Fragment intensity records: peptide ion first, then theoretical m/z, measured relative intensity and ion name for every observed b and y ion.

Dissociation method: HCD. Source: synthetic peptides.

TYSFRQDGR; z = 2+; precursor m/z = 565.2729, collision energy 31
175.119 5 y1+
232.140 100 y2+
265.118 10 b2+
347.167 2 y3+
352.150 2 b3+
433.217 2 y7++
475.226 6 y4+
514.749 3 y8++
655.320 4 b5+
865.427 1 y7+
898.405 90 b7+
955.427 4 b8+

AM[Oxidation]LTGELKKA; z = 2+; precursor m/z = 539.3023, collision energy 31
218.150 35 y2+
219.080 96 b2+
332.164 17 b3+
346.245 17 y3+
373.724 2 y7++
430.266 10 y8++
433.212 16 b4+
459.329 13 y4+
494.778 8 b9++
503.784 29 y9++
588.372 4 y5+
619.276 5 b6+
645.393 38 y6+
732.360 4 b7+
746.441 67 y7+
859.525 100 y8+
1006.560 1 y9+

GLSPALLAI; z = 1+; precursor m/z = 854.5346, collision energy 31
203.139 7 y2+
258.145 14 b3+
426.235 44 b5+
539.319 100 b6+
652.403 52 b7+
723.440 41 b8+

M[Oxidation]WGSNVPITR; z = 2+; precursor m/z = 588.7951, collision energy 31
175.119 20 y1+
276.167 7 y2+
334.122 28 b2+
389.251 4 y3+
391.143 9 b3+
478.175 3 b4+
486.303 96 y4+
585.372 12 y5+
592.218 2 b5+
691.287 7 b6+
699.415 14 y6+
786.447 24 y7+
843.468 100 y8+
1029.548 14 y9+

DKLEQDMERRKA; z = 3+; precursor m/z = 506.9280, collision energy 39
218.150 3 y2+
244.129 10 b2+
265.680 7 y4++
357.213 5 b3+
374.251 2 y3+
395.721 28 y6++
453.235 3 y7++
517.264 18 y8++
530.352 4 y4+
573.266 12 b9++
581.785 46 y9++
638.327 100 y10++
702.375 1 y11++
1145.526 1 b9+

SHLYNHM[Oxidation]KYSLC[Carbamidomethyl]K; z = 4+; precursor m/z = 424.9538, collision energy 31
147.113 18 y1+
210.617 1 y3++
225.098 100 b2+
254.133 2 y4++
307.143 62 y2+
308.148 9 b5++
335.665 3 y5++
338.182 45 b3+
361.509 7 y8+++
376.677 7 b6++
397.519 2 b9+++
399.713 5 y6++
420.228 24 y3+
450.195 6 b7++
453.878 2 y10+++
473.230 11 y7++
491.572 7 y11+++
501.246 14 b4+
507.260 57 y4+
537.259 3 y12+++
541.760 12 y8++
598.781 9 y9++
615.289 11 b5+
639.290 4 b10++
670.323 19 y5+
680.313 9 y10++
752.347 2 b6+
798.418 5 y6+
945.453 2 y7+

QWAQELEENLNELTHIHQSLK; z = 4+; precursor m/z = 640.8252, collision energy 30
147.113 24 y1+
260.197 7 y2+
315.145 9 b2+
347.229 12 y3+
386.182 32 b3+
475.287 9 y4+
514.241 8 b4+
538.814 11 y9++
603.336 27 y10++
612.346 32 y5+
643.283 95 b5+
660.357 100 y11++
716.899 46 y12++
725.430 11 y6+
756.367 28 b6+
773.920 54 y13++
838.442 82 y14++
862.489 30 y7+
902.963 50 y15++
963.537 36 y8+
1128.496 8 b9+

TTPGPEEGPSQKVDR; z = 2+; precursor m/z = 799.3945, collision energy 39
175.119 52 y1+
203.103 6 b2+
290.146 12 y2+
389.214 14 y3+
415.230 4 y7++
443.741 11 y8++
508.262 7 y9++
517.309 15 y4+
572.783 4 y10++
621.310 26 y11++
645.368 7 y5+
649.820 19 y12++
698.347 18 y13++
732.400 9 y6+
829.453 46 y7+
886.474 100 y8+
1015.517 47 y9+
1144.559 23 y10+
1241.612 14 y11+
1298.634 26 y12+
1395.686 12 y13+

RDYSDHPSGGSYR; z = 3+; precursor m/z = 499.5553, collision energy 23
175.119 1 y1+
272.135 1 b2+
362.175 100 y7++
387.662 32 b6++
430.704 6 y8++
436.188 2 b7++
479.704 6 b8++
539.257 7 y5+
613.265 1 y11++
626.289 7 y6+
637.258 10 b5+
723.342 13 y7+
774.317 20 b6+